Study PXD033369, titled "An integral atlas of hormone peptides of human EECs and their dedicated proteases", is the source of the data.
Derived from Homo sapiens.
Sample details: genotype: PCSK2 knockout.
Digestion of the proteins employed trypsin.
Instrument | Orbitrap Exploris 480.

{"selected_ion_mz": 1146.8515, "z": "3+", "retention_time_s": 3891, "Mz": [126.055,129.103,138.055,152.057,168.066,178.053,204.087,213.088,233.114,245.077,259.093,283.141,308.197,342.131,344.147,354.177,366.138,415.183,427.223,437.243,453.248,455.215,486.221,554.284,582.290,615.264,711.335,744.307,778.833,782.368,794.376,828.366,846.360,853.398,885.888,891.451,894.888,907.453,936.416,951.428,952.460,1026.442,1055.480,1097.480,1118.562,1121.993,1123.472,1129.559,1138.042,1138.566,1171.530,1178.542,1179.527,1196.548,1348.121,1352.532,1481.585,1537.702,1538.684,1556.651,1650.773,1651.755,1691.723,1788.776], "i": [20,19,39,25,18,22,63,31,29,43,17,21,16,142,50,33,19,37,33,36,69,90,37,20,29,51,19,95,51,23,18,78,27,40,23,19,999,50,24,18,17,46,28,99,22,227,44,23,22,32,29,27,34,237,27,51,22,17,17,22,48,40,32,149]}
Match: DEVAAEEPNAAVPDEIPPLEGDEDASRMEEVD
Confidence: 99%
PTMs: none; Calculated monoisotopic mass: 3437.4940 Da; Error: +11.2 ppm; Matched intensity: 77%; Bonds covered: 16 of 31; Species: Homo sapiens; Cleavage: one end was not made by the enzyme; Order not shown by the fragments: D1-E2, P8-A10, P13-E15, P18-L19, G21-D24, A25-E30, V31-D32
Fragment annotation: PD internal (213.088), y2 (233.114), b2 (245.077), EE internal (259.093), PNA internal (283.141), IPP internal (308.197), PDE internal (342.131), b3 (344.147), PNAA internal (354.177), b4 (415.183), EIPP internal (437.243), PNAAV internal (453.248), PDEI internal (455.215), b5 (486.221), b6 (615.264), b7 (744.307), y15 2+ (846.360), y16-H2O 2+ (885.888), y16 2+ (894.888), y8 (936.416), y17 2+ (951.428), b10 (1026.442), b11 (1097.480), y20 2+ (1121.993), y21 2+ (1171.530), b12-H2O (1178.542), b12-NH3 (1179.527), b12 (1196.548), y25 2+ (1348.121), y12 (1352.532), y13 (1481.585), b16 (1650.773), y15 (1691.723), y16 (1788.776)